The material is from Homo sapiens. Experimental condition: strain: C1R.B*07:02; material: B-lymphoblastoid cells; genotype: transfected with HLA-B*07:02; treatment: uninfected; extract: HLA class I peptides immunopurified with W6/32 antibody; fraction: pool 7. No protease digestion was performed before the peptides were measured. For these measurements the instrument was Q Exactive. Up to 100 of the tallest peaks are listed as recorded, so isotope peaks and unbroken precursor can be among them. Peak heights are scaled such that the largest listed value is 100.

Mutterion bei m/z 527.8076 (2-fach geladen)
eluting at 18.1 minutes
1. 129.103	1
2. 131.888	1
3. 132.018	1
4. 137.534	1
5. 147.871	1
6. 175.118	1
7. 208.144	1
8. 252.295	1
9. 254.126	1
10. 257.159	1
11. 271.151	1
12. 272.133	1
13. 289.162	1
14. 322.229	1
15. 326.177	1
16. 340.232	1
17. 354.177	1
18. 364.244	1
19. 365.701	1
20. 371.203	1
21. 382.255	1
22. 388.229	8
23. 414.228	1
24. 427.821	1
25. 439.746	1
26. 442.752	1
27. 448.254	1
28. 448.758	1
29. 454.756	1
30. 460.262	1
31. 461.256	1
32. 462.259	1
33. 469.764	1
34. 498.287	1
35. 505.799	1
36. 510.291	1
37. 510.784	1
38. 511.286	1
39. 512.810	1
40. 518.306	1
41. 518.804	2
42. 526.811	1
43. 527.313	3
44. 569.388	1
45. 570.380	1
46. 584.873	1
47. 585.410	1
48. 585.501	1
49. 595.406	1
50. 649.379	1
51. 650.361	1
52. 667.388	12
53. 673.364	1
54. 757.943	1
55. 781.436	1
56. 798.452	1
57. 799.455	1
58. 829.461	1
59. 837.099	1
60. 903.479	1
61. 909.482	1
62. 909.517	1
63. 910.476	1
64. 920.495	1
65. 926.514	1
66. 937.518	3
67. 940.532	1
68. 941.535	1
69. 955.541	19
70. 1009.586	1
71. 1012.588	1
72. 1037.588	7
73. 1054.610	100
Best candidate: KPRGIDNRV
Certainty: 0.99
Elemental formula: C44H79N17O13; Matched intensity: 76%; Bond coverage: 5 of 8; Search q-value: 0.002; Source protein: Large ribosomal subunit protein eL32 (RPL32, P62910); Taxon: Homo sapiens; Neutral mass: 1053.601 Da
What each peak is: y3 +NRV (388.229), y6 +GID (673.364), y7 +R (829.461), y8 +P (926.514), b3 +KPR (382.255), b6 +GID (667.388), b7 +N (781.436), y2-NH3 (257.159), y3-NH3 (371.203), y8-NH3 (909.482), y8-H2O²⁺ (454.756), b2-H2O (208.144), b3-H2O (364.244), b6-H2O (649.379), b6-NH3 (650.361), b8-H2O²⁺ (460.262), precursor-H2O²⁺ (518.804), precursor (1054.610)